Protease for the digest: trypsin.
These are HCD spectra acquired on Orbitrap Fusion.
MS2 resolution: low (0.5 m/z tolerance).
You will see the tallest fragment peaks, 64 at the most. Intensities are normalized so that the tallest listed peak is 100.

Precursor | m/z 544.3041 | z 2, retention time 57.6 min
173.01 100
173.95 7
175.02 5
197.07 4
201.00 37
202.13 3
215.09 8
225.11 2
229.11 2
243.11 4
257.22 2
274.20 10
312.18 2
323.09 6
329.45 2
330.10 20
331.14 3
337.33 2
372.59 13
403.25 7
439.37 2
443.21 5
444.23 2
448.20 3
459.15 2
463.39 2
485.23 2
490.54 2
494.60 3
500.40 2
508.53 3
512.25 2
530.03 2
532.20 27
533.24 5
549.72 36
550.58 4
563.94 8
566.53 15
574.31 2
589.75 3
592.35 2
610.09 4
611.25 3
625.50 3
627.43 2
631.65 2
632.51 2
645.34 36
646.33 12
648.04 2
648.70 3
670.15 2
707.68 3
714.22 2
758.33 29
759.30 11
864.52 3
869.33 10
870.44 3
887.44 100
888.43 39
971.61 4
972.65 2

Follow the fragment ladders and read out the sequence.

The precursor appears at m/z 544.3041 with charge 2+; its neutral mass is 1086.594 Da.

Stepping through the y ions from the C-terminus, beginning from water plus a proton (19.018):
y1 175.02: +156.00 = R
y2 274.20: +99.18 = V
y3 403.25: +129.05 = E
y4 532.20: +128.95 = E
y5 645.34: +113.14 = L/I
y6 758.33: +112.99 = L/I
y7 887.44: +129.11 = E
Taking the last y ion from MH+ leaves 200.16 = tentatively A + E, or L/I + S, or T + V, order unknown

Series: b; read from: N-terminus; start: a proton (1.007):
b2 201.00: +199.99 = tentatively A + E, or L/I + S, or T + V, order unknown
b3 330.10: +129.10 = E
b4 443.21: +113.11 = L/I

These steps get as far as [199.99]ELLEEVR, leaving the gaps open. Read L as L or I.

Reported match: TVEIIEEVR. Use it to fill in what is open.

TV weighs 200.116, for the gap of 199.99.
Total: 1086.592 Da calculated, 1086.594 Da from the precursor.

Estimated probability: 0.99
Ions assigned: 175.02 = y1; 274.20 = y2; 403.25 = y3; 532.20 = y4; 645.34 = y5; 323.09 = y5²⁺; 758.33 = y6; 887.44 = y7; 201.00 = b2; 330.10 = b3; 443.21 = b4; 869.33 = y7-H2O; 173.01 = a2; 444.23 = b4 isotope; 533.24 = y4 isotope; 646.33 = y5 isotope; 759.30 = y6 isotope; 888.43 = y7 isotope